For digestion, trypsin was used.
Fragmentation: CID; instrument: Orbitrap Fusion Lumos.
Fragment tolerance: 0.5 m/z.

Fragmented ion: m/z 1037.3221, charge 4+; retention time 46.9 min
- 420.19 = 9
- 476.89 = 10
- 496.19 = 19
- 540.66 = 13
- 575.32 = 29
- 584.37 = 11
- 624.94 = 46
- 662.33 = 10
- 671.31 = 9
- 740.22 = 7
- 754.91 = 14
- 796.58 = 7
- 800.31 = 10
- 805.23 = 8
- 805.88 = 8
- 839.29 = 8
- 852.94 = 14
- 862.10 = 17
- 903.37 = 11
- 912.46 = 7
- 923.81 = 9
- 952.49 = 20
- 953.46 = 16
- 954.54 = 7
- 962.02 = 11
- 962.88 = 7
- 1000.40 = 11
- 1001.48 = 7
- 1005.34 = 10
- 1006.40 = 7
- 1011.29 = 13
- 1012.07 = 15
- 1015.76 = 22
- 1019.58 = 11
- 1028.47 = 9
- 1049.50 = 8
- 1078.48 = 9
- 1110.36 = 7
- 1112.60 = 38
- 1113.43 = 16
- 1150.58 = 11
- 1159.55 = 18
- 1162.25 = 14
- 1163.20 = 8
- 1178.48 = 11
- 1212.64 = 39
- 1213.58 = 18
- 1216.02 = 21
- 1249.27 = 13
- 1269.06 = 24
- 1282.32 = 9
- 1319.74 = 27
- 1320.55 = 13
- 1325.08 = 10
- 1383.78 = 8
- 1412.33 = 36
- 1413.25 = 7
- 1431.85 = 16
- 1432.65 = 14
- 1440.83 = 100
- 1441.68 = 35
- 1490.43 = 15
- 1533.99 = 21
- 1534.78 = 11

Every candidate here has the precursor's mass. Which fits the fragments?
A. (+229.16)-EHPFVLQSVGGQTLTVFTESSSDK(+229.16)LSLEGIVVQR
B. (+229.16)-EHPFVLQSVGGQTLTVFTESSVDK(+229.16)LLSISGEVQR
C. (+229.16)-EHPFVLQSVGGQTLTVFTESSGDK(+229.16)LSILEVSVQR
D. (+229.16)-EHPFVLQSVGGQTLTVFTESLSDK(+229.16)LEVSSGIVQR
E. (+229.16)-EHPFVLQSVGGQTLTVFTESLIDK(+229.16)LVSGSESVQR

Choose A, (+229.16)-EHPFVLQSVGGQTLTVFTESSSDK(+229.16)LSLEGIVVQR. Matched ions (b and y): 39 for A, 30 for B, 30 for C, 30 for D and 29 for E.

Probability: 99%
Assignments:
- 671.31: y6
- 800.31: y7 +E
- 1000.40: y9 +SL
- 1112.60: y18++
- 1162.25: y19++ +V
- 1212.64: y20++ +T
- 1269.06: y21++ +L
- 1319.74: y22++ +T
- 1383.78: y23++ +Q
- 1412.33: y24++ +G
- 1440.83: y25++ +G
- 1490.43: y26++ +V
- 1533.99: y27++ +S
- 496.19: b2 +(+229.16)-EH
- 740.22: b4 +PF
- 839.29: b5 +V
- 420.19: b5++
- 952.49: b6 +L
- 476.89: b6++
- 540.66: b7++ +Q
- 584.37: b8++ +S
- 662.33: b10++ +VG
- 754.91: b12++ +GQ
- 862.10: b14++ +TL
- 912.46: b15++ +T
- 962.02: b16++ +V
- 1012.07: b24+++
- 1159.55: b28+++
- 1178.48: b29+++ +G
- 1249.27: b31+++ +IV
- 1282.32: b32+++ +V
- 1431.85: y25-H2O++
- 624.94: b9-H2O++
- 575.32: b3-H2O or b8-H2O++
- 1150.58: b19++ or b8-NH3
- 1001.48: y9 isotope